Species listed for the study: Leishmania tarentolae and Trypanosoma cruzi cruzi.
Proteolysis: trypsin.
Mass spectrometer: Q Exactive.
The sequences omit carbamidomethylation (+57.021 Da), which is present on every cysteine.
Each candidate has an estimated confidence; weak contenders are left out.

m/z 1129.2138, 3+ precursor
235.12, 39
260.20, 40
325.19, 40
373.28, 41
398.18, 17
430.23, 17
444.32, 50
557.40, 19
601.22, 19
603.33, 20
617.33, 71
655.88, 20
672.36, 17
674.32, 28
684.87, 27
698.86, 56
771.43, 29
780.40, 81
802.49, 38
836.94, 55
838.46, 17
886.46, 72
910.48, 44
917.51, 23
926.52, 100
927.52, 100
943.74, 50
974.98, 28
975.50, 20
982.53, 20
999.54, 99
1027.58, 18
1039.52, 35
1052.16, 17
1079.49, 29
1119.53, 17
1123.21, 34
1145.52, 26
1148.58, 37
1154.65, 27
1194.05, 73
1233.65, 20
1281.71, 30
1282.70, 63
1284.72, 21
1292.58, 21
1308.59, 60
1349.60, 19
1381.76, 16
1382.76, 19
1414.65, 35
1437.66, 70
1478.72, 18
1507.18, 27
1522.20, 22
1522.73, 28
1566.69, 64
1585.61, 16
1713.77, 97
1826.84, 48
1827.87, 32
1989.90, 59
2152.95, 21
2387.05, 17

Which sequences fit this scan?
LTQSKNVDIPHYYLFEECCADNMLALIK
Probability correct: 99%
Alternatives: -

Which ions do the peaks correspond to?
y2 = 260.20 | y3 = 373.28 | y4 = 444.32 | y5 = 557.40 | y7 = 802.49 | y8 = 917.51 | y10 = 1148.58 | y11 = 1308.59 | y12 = 1437.66 | y13 = 1566.69 | y14 = 1713.77 | y15 = 1826.84 | y16 = 1989.90 | y17 = 2152.95 | y18++ = 1145.52 | y19 = 2387.05 | y19++ = 1194.05 | y23++ = 1414.65 | y24++ = 1478.72 | y25++ = 1522.20 | b4 = 430.23 | b6 = 672.36 | b7 = 771.43 | b8 = 886.46 | b9 = 999.54 | b11 = 1233.65 | b11++ = 617.33 | b12++ = 698.86 | b13++ = 780.40 | b14++ = 836.94 | b15++ = 910.48 | b16++ = 974.98 | b17++ = 1039.52 | b18++ = 1119.53 | b21++ = 1292.58 | b22++ = 1349.60 | b25++ = 1507.18 | b3-H2O = 325.19 | b9-NH3 = 982.53 | precursor-H2O+++ = 1123.21 | int PH = 235.12 | int PHY = 398.18 | int PHYYL = 674.32

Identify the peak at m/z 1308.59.
mz=1308.59; ion=y11; description=the last 11 residues (CCADNMLALIK), charge 1+

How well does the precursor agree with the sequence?
Since the calculated m/z is 1129.2137, the error works out to +0.1 ppm.

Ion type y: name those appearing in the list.
y2, y3, y4, y5, y7, y8, y10, y11, y12, y13, y14, y15, y16, y17, y18, y19, y23, y24 and y25.

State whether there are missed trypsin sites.
Missed cleavage count: 1; located after K5.